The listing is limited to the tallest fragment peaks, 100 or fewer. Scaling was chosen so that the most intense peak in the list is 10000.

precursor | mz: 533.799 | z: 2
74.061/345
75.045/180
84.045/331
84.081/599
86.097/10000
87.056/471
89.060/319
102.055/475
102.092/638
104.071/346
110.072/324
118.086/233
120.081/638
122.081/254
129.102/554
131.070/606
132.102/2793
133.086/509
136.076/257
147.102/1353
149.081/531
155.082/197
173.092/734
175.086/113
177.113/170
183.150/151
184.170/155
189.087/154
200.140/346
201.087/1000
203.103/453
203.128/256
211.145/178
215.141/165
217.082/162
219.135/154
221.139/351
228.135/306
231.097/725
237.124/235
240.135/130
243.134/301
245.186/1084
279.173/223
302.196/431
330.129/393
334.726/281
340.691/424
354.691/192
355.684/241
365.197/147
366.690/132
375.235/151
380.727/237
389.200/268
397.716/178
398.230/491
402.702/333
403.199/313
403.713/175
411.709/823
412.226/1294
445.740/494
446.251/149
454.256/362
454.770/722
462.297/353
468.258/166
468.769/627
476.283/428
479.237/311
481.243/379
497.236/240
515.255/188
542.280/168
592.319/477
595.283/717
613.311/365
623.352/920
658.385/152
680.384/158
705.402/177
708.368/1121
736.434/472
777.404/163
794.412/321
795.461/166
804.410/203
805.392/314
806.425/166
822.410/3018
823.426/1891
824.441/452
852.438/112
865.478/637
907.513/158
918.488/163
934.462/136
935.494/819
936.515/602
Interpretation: TEIHNINII (confidence 98%)
Mods: none | Formula: C47H79N13O15 | Calculated mass: 1065.5819 Da | Matched intensity: 49% | Cleavages seen: 6 of 8 | Neutral mass: 1065.583 Da
Ion assignments: 132.102 = y1, 245.186 = y2, 231.097 = b2, 481.243 = b4, 595.283 = b5, 708.368 = b6, 354.691 = b6^2+, 822.410 = b7, 411.709 = b7^2+, 935.494 = b8, 402.702 = b7-18^2+, 403.199 = b7-17^2+, 74.061 = a1, 203.103 = a2, 794.412 = a7, 200.140 = int NI-28, 215.141 = int EI-28, 228.135 = int NI, 243.134 = int EI, 479.237 = int HNIN, 84.045 = imm(E-18), 86.097 = imm(L/I), 87.056 = imm(N), 102.055 = imm(E), 110.072 = imm(H)

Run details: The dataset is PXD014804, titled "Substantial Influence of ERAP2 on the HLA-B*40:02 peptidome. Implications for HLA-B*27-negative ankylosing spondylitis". The sample was prepared from Homo sapiens. The sample: strain: HMy2.C1R transfected with HLA-B*40:02; material: B lymphoblastoid cells; extract: HLA class I-bound peptides (W6/32 immunoaffinity, acid elution). Digestion: none; peptides measured without protease treatment. Spectra from Q Exactive, fragmentation method HCD.